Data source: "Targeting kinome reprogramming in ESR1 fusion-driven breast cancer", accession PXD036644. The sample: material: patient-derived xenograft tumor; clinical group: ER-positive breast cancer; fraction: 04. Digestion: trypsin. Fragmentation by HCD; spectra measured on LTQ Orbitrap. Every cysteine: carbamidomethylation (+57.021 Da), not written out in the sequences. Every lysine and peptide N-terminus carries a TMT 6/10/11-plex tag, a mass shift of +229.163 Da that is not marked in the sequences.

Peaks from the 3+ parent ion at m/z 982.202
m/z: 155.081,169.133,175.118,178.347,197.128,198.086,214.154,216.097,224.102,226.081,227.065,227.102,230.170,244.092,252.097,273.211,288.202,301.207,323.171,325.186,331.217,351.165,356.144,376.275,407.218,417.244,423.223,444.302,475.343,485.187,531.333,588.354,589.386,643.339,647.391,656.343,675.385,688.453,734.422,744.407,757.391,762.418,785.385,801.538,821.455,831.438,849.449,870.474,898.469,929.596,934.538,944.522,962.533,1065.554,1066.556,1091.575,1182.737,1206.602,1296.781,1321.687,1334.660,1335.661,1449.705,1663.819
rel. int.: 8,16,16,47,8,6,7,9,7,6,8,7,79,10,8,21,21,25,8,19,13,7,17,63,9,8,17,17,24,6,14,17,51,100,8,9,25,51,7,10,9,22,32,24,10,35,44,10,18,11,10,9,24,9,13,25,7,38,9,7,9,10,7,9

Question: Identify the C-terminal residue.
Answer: The residue is lysine (K).

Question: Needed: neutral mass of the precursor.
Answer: Mass (neutral) 2943.584 Da, computed as (m/z − 1.00728) × 3.

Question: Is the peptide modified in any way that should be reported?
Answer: Modifications to report: none.

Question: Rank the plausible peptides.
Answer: TLSGSSSLEDQNTVNGPVQIVNVK
Confidence: 0.99
Not ruled out: -

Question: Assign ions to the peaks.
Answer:
230.170  tag ion
376.275  y1
589.386  y3
688.453  y4
849.449  b7
1206.602  b10
831.438  b7-H2O
1091.575  b9
675.385  b5
475.343  y2
962.533  b8
801.538  y5
762.418  b6
325.186  internal-PVQ
588.354  b4
444.302  b2
169.133  internal-PV-CO
531.333  b3
331.217  b1
929.596  y6
934.538  a8
744.407  b6-H2O
244.092  internal-DQ
1335.661  b11 isotope
821.455  a7
1334.660  b11
216.097  internal-NT
1296.781  y10
944.522  b8-H2O
197.128  internal-PV
155.081  internal-GP
647.391  a5
1182.737  y9
734.422  a6
198.086  internal-NT-H2O
Further peaks fit a co-eluting peptide: APEEELPPLDPEEIR, charge 2, m/z 982.01; its peaks: y1 175.118, y2 288.202, y3 417.244, y5 643.339, b4 656.343, b5 785.385, b6 898.469, y9 1065.554